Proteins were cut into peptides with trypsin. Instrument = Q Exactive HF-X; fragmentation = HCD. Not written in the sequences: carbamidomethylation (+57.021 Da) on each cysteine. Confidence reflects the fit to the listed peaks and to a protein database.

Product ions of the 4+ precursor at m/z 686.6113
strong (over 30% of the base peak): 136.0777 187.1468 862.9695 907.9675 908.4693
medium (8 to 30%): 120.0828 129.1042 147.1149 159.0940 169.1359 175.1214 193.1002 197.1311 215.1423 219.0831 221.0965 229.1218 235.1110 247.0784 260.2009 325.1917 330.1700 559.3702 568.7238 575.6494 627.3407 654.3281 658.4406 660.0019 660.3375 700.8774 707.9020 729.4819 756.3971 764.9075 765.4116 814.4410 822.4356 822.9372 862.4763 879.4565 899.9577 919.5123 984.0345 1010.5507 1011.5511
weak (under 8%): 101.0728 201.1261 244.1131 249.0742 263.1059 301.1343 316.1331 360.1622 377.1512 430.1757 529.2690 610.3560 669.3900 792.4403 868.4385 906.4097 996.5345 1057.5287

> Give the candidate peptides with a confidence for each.
TIDFGGWELPVQFSGIKEEHQAVR (confidence 0.99)

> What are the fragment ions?
imm(Q) = 101.0728, imm(F) = 120.0828, imm(W) = 159.0940, y1 = 175.1214, a2 = 187.1468, b2-H2O = 197.1311, internal ID-CO = 201.1261, b2 = 215.1423, internal ID = 229.1218, internal FS = 235.1110, internal GW = 244.1131, internal DF = 263.1059, internal GGW = 301.1343, internal WE = 316.1331, internal PVQ = 325.1917, b3 = 330.1700, internal DFGG = 377.1512, internal GGWE = 430.1757, y15(3+) = 575.6494, y5 = 610.3560, y11(2+) = 627.3407, y12(2+) = 700.8774, y20(3+) = 756.3971, y13(2+) = 764.9075, y13(2+) M+1 = 765.4116, y14(2+) = 814.4410, y15(2+) = 862.9695, y7 = 868.4385, b8 = 906.4097, y16(2+) = 919.5123, y17(2+) = 984.0345, y8 = 996.5345

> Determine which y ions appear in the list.
y1, y5, y7, y8, y11, y12, y13, y14, y15, y16, y17 and y20.

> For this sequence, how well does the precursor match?
The deviation from the calculated m/z of 686.6014 is +14.4 ppm.